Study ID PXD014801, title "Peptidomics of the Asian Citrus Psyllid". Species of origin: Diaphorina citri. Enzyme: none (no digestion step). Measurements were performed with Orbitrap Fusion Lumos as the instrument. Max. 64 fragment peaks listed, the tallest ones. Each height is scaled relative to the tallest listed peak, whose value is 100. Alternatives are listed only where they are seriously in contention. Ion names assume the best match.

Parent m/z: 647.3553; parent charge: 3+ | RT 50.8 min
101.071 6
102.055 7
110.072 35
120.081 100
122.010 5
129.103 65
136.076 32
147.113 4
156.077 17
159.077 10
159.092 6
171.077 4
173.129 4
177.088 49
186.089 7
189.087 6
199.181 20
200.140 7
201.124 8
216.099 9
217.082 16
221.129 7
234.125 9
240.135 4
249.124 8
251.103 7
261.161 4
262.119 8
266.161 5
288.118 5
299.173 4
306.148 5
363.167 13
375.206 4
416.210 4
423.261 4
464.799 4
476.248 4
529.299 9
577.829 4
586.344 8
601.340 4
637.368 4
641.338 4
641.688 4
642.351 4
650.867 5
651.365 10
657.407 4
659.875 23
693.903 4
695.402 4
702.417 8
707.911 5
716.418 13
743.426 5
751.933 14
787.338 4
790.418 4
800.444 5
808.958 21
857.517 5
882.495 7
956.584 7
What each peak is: immonium F (120.081) | y2-H2O (159.077) | int(TV-CO) (173.129) | y2 (177.088) | int(AN) (186.089) | a2 (189.087) | int(AK) (200.140) | int(TV) (201.124) | int(TN) (216.099) | b2 (217.082) | int(FT-CO) (221.129) | int(NF-CO) (234.125) | int(FT) (249.124) | int(FL) (261.161) | int(NF) (262.119) | b3 (288.118) | int(LAN) (299.173) | y3-H2O (306.148) | int(TNF) (363.167) | int(NFL) (375.206) | b4 (416.210) | b5 (529.299) | b11-NH3++ (577.829) | b11++ (586.344) | p-NH3+++ (641.688) | b12-H2O++ (650.867) | b12-NH3++ (651.365) | b12++ (659.875) | b13-NH3++ (707.911) | b13++ (716.418) | b14-NH3++ (743.426) | b14++ (751.933) | b15-NH3++ (800.444) | b15++ (808.958) | b8 (857.517) | b16++ (882.495) | b9 (956.584)
First choice: TDAKLKTVVTNFLANFTG
Posterior probability: 0.99
Mods: none
Elemental formula: C88H142N22O27
Calculated monoisotopic mass: 1939.0415 Da
Error: +1.3 ppm
Explained intensity: 62%
Bonds covered: 12 of 17
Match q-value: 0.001
Protein: ATP synthase subunit alpha, mitochondrial-like (LOC108253615, A0A3Q0JCM3)
Organism: Diaphorina citri
Precursor neutral mass: 1939.044 Da